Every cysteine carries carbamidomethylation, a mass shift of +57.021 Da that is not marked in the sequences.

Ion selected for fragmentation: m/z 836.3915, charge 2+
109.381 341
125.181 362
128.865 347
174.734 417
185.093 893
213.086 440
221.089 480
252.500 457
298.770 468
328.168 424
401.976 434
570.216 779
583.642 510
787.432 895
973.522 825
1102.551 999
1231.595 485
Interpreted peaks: 185.093 [a2] | 213.086 [b2] | 570.216 [b5] | 787.432 [y7] | 973.522 [y9] | 1231.595 [y11]
Best hit: DPNNEESVNIENAVK (90%)
Modified residues: none; Calculated monoisotopic mass: 1670.7748 Da; Precursor error: -3.8 ppm; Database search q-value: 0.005; Measured neutral mass: 1670.768 Da; Order taken from the database: D1-P2, S7-V8, N9-K15

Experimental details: Enzyme used for proteolysis: trypsin. Fragment spectra were generated by HCD and measured on Q Exactive HF.